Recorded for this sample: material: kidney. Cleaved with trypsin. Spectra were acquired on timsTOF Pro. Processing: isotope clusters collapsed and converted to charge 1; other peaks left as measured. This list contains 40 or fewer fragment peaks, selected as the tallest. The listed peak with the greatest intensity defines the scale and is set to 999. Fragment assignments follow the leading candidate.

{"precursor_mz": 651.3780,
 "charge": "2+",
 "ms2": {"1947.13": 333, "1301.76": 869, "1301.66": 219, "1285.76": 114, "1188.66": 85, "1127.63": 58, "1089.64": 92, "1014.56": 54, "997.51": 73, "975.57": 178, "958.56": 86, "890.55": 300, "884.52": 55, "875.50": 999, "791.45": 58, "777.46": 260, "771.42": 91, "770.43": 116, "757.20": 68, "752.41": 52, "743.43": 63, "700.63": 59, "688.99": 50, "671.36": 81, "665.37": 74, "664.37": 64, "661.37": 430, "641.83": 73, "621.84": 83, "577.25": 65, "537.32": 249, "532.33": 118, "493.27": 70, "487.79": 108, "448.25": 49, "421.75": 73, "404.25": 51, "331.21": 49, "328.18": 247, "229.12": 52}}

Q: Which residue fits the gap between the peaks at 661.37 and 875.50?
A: The distance between the peaks is 214.13, which fits the residue mass of lysine (K) with hydroxyisobutyrylation, 214.13.

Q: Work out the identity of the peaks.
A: 532.33 [y4]; 661.37 [y5]; 875.50 [y6]; 487.79 [y7++]; 537.32 [y8++]; 1188.66 [y9]; 229.12 [b2]; 328.18 [b3]; 770.43 [b6]; 1014.56 [b8]; 1127.63 [b9]; 752.41 [b6-H2O]; 997.51 [b8-NH3]; 1301.76 [precursor]

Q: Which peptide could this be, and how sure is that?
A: LDVVK[hydroxyisobutyryl]ELMLR (confidence 0.85)

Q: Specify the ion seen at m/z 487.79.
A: The annotation at m/z 487.79 is y7++, which stands for the last 7 residues (VKELMLR), charge 2+.